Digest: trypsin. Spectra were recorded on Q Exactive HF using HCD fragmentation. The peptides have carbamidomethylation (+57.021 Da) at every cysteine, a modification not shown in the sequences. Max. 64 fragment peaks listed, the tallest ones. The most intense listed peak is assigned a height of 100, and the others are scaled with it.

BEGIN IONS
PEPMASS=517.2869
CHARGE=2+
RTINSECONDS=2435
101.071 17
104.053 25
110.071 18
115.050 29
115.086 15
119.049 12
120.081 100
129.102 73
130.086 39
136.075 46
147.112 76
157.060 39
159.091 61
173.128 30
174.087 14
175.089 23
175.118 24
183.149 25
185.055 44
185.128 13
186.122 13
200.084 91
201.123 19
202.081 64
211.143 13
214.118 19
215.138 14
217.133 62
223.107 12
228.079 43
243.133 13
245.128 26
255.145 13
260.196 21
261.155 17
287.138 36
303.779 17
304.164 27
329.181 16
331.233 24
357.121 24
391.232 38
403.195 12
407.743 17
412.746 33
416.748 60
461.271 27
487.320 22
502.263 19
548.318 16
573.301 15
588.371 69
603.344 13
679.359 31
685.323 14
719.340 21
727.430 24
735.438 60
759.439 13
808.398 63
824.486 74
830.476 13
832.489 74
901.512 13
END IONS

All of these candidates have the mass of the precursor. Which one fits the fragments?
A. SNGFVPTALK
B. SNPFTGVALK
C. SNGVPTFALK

SNPFTGVALK, listed as B. Matches among the b and y ions: 6 for A, 9 for B and 6 for C.

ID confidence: near certain
Fragment assignments: 120.08: imm. F, 147.11: y1, 832.49: y8, 129.10: y1-H2O, 588.37: y6, 202.08: b2, 416.75: y8²⁺, 735.44: y7, 185.06: b2-NH3, 130.09: y1-NH3, 331.23: y3, 487.32: y5, 260.20: y2, 502.26: internal PFTGV, 407.74: y8-H2O²⁺, 329.18: internal TGVA, 573.30: internal PFTGVA, 685.32: b7-H2O, 174.09: a2, 403.20: internal PFTG